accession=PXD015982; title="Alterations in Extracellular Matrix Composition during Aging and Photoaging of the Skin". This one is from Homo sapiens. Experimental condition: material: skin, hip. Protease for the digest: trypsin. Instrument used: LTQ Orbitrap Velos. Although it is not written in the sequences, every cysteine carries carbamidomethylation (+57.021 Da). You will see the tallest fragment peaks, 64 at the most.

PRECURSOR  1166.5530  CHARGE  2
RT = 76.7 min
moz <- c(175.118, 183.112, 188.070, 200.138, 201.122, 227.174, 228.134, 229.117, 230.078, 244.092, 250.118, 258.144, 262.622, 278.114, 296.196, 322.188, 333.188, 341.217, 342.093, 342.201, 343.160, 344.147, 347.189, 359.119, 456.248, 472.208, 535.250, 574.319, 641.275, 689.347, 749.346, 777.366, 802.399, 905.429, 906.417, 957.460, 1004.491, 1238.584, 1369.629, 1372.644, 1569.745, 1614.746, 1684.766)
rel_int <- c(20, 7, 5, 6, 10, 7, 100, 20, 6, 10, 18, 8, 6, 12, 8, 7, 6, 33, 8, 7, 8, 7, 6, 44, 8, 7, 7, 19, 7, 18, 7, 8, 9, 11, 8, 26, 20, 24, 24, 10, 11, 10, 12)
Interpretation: NYSGLIDSLMAYVQNCVAASR, 99%
Molecular formula: C99H158N28O33S2
Calculated monoisotopic mass: 2331.0988 Da
Mass error: -3.1 ppm
Matched intensity: 31%
Order taken from the database: N1-Y2, S3-L5, S8-L9, A11-Y12, N15-A18, A19-S20
Fragment matches:
y1: 175.118
y3: 333.188
y7: 777.366
y8: 905.429
y9: 1004.491
y11: 1238.584
y12: 1369.629
y14: 1569.745
y15: 1684.766
b2: 278.114
b5: 535.250
a2: 250.118
internal SGL: 258.144
internal LID: 342.201
Probable co-eluting peptide: LNLLDLDYELAEQLDNIAEK, 2+, precursor 1166.60. Ions: b2 228.134, b3 341.217, y3 347.189, y5 574.319, y6 689.347